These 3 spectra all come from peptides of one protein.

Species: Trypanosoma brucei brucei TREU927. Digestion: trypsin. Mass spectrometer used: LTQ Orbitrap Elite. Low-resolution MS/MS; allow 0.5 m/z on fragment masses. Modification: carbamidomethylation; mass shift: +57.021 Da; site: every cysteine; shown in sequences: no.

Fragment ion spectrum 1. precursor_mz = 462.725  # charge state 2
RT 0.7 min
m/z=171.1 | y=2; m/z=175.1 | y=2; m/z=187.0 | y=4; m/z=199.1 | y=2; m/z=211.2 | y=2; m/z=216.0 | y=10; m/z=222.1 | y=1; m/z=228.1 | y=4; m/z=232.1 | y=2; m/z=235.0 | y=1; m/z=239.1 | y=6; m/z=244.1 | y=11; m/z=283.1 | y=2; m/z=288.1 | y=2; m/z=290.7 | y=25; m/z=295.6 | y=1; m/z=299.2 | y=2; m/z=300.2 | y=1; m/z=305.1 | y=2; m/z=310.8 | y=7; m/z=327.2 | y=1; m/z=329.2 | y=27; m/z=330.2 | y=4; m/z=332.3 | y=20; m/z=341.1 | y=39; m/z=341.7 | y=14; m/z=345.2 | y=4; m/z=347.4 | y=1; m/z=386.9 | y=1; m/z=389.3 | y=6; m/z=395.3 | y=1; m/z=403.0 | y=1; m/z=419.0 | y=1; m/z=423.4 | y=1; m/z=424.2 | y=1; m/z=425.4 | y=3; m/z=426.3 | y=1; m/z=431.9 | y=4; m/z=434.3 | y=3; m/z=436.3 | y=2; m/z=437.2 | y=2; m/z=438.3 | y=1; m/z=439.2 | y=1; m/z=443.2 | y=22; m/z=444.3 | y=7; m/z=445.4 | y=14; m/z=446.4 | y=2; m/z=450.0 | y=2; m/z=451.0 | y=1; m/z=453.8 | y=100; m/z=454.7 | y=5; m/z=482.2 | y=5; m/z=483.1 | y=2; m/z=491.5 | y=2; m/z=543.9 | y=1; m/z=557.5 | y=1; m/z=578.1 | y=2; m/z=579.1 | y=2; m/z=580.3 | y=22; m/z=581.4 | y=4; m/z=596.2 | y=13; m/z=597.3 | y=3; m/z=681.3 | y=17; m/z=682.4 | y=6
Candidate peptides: {"GWTHNPGR": "99%"}
Fragment ions: y1 = 175.1, a2 = 216.0, b2 = 244.1, y5++ = 290.7, y3 = 329.2, y6-H2O++ = 332.3, y6++ = 341.1, b3 = 345.2, y7++ = 434.3, y4 = 443.2, y4 iso1 = 444.3, prec-H2O++ = 453.8, b4 = 482.2, b4 iso1 = 483.1, y5 = 580.3, y5 iso1 = 581.4, b5 = 596.2, b5 iso1 = 597.3, y6 = 681.3, y6 iso1 = 682.4

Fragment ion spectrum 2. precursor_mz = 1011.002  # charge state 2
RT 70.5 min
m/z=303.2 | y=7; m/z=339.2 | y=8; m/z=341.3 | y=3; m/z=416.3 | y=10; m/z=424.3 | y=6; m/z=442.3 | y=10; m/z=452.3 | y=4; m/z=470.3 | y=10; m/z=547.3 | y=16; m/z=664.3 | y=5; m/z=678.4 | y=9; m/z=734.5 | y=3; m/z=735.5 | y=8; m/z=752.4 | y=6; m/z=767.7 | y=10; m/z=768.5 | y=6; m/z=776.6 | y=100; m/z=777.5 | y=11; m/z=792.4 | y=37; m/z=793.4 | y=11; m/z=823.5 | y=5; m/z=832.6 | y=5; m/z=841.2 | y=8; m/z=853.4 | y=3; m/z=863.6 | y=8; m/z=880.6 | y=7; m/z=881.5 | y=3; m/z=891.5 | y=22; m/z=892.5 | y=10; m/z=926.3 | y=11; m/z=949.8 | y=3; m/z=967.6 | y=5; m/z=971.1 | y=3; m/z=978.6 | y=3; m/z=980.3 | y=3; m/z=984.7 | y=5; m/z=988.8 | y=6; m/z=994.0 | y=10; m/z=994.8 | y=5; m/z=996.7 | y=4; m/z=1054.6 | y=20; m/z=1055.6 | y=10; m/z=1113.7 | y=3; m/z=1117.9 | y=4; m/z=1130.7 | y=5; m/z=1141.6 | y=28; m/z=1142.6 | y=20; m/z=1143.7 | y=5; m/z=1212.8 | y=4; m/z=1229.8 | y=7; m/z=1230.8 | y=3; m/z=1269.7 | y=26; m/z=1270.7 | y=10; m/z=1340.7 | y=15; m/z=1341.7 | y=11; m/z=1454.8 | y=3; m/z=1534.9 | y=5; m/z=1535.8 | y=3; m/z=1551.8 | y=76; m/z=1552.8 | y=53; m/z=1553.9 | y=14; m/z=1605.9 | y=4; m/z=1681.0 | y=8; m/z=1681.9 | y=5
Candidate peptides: {"GLGLEPNAQSYVNMMLGAR": "99%"}
Fragment ions: y3 = 303.2, b4 = 341.3, y4 = 416.3, a5 = 442.3, b5-H2O = 452.3, b5 = 470.3, y5 = 547.3, b7-NH3 = 664.3, y6 = 678.4, b8-H2O = 734.5, b8-NH3 = 735.5, b8 = 752.4, y14-H2O++ = 767.7, y14++ = 776.6, y7 = 792.4, y7 iso1 = 793.4, b9-NH3 = 863.6, b9 = 880.6, b9 iso1 = 881.5, y8 = 891.5, y8 iso1 = 892.5, y17++ = 926.3, b10 = 967.6, y9 = 1054.6, y9 iso1 = 1055.6, b11 = 1130.7, y10 = 1141.6, y10 iso1 = 1142.6, b12 = 1229.8, b12 iso1 = 1230.8, y11 = 1269.7, y11 iso1 = 1270.7, y12 = 1340.7, y12 iso1 = 1341.7, y13 = 1454.8, y14-NH3 = 1534.9, y14-NH3 iso1 = 1535.8, y14 = 1551.8, y14 iso1 = 1552.8, b15 = 1605.9, y15 = 1681.0, y15 iso1 = 1681.9

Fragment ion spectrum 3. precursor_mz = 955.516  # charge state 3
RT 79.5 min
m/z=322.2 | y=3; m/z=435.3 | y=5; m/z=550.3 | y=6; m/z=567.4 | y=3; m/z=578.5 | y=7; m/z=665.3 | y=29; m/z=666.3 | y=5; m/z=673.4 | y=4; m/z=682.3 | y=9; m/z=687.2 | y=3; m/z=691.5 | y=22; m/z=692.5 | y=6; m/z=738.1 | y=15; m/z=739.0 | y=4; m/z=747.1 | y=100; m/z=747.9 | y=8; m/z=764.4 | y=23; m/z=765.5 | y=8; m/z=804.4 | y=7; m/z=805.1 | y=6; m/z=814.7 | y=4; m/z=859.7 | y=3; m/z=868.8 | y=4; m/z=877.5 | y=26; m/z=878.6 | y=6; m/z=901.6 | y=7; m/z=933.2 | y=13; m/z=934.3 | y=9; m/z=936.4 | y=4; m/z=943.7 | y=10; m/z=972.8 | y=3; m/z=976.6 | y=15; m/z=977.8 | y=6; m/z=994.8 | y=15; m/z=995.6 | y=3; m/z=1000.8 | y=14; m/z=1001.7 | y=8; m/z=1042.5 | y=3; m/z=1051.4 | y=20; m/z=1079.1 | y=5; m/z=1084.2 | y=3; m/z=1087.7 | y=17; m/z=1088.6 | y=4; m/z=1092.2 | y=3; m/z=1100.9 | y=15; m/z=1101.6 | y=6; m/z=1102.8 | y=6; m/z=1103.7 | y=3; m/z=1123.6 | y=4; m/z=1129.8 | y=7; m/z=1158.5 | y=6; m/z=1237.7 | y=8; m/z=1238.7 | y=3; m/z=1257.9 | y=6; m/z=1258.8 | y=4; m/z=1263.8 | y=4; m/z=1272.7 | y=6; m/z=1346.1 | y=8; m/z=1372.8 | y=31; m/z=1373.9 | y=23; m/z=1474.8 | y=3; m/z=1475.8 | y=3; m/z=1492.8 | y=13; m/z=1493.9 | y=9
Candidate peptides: {"TIIHLLPLVEQDPGTNM[Oxidation]VLVDDIFR": "99%"}
Fragment ions: y2 = 322.2, y3 = 435.3, y4 = 550.3, b5 = 578.5, y5 = 665.3, y5 iso1 = 666.3, b6-H2O = 673.4, b6 = 691.5, b6 iso1 = 692.5, y13-H2O++ = 738.1, y13++ = 747.1, y6 = 764.4, y6 iso1 = 765.5, y14++ = 804.4, y7 = 877.5, y7 iso1 = 878.6, b8 = 901.6, y16++ = 933.2, y8 = 976.6, y8 iso1 = 977.8, b18++ = 994.8, b9 = 1000.8, b9 iso1 = 1001.7, b19++ = 1051.4, y19++ = 1087.7, b20++ = 1100.9, y9 = 1123.6, b10 = 1129.8, y10 = 1237.7, y10 iso1 = 1238.7, b11 = 1257.9, b11 iso1 = 1258.8, b12 = 1372.8, b12 iso1 = 1373.9, y13 = 1492.8, y13 iso1 = 1493.9

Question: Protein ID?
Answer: Mitochondrial RNA binding complex 1 subunit (Tb10.70.7960, Q38CK0).

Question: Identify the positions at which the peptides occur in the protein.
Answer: GWTHNPGR (12-19), TIIHLLPLVEQDPGTNMVLVDDIFR (110-134), GLGLEPNAQSYVNMMLGAR (172-190).

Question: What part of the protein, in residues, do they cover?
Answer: 52 of 342 amino acid residues (15%).